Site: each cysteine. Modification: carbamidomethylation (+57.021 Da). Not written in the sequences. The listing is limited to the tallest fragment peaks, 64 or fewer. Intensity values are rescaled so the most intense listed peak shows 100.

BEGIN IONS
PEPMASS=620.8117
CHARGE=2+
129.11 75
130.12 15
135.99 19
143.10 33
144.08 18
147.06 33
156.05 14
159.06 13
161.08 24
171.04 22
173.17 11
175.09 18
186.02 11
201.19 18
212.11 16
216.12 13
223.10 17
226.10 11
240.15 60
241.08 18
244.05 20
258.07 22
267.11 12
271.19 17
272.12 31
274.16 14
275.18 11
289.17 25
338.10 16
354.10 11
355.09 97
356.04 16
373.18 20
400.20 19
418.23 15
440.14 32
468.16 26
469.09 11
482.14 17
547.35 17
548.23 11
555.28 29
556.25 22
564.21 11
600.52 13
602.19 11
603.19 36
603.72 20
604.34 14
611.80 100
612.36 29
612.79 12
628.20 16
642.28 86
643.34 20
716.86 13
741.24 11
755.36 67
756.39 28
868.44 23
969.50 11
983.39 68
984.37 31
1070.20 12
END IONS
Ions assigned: [(143.10, "y1-H2O+"), (161.08, "y1+"), (240.15, "b2-H2O+"), (258.07, "b2+"), (271.19, "y2-H2O+"), (272.12, "y2-NH3+"), (289.17, "y2+"), (355.09, "b3-H2O+"), (373.18, "b3+"), (400.20, "y3-H2O+"), (418.23, "y3+"), (468.16, "b4-H2O+"), (555.28, "y4+"), (611.80, "parent-H2O++"), (642.28, "y5+"), (643.34, "y5+ 13C"), (755.36, "y6+"), (756.39, "y6+ 13C"), (868.44, "y7+"), (983.39, "y8+"), (984.37, "y8+ 13C")]
Top hit: EQDLLSHEQK[+14.0157], probability 90%
PTMs: methylation on K10 | Theoretical neutral mass: 1239.6095 Da | Explained intensity: 52% | From protein: Semenogelin-1 (SEMG1, P04279) | Protein positions: 414-423 | Measured neutral mass: 1239.609 Da | Order not fixed by the main ion series: E1-Q2

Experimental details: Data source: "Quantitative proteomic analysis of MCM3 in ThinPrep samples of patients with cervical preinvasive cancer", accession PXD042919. Taxonomy: Homo sapiens. The sample: material: cervical cytology cells (ThinPrep liquid-based sample); method: Orbitrap Fusion Lumos, DDA. Peptides were produced with trypsin as the protease. Expect fragment mass errors of up to 0.5 m/z.